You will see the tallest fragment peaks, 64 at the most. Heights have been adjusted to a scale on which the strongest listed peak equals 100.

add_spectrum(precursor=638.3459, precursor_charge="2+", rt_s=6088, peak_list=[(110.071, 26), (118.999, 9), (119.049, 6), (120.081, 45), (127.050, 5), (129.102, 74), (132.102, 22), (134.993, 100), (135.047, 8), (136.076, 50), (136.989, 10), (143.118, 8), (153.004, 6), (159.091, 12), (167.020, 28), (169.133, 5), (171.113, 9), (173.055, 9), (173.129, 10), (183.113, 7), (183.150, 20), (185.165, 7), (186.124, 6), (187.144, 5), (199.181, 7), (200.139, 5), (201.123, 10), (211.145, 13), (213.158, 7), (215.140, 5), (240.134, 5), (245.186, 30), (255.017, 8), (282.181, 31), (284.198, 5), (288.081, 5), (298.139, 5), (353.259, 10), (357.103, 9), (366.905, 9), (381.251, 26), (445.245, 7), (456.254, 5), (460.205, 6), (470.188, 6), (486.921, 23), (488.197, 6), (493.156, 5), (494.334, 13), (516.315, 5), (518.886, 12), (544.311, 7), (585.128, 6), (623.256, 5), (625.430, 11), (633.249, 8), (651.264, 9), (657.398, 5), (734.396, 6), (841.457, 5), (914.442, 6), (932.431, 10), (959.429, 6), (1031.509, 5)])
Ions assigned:
m/z 132.102: y1 +I
m/z 245.186: y2 +L
m/z 625.430: y6
m/z 173.055: b2 +GD
m/z 288.081: b3 +D
m/z 488.197: b5 +SL
m/z 651.264: b6 +Y
m/z 932.431: b9 +PIA
m/z 1031.509: b10 +V
m/z 357.103: b4-H2O
m/z 470.188: b5-H2O
m/z 633.249: b6-H2O
m/z 914.442: b9-H2O
m/z 460.205: a5
m/z 282.181: int. PIA
m/z 284.198: int. IAV
m/z 381.251: int. PIAV
m/z 445.245: int. YPIA
m/z 494.334: int. PIAVL
m/z 136.076: imm(Y)
ID: GDDSLYPIAVLI
Reliability: very strong
Modifications: none
Formula: C59H94N12O19
Calculated mass: 1274.6758 Da
Share of listed intensity explained: 32%
Bond coverage: 7 of 11
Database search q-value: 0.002
Observed mass: 1274.677 Da

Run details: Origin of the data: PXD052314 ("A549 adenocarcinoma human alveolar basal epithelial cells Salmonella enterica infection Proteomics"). The study covers Escherichia coli and Homo sapiens. The sample: strain: A549; material: cells. Prep note: protease digestion skipped. Instrument: Orbitrap Exploris 480 (fragmentation by HCD).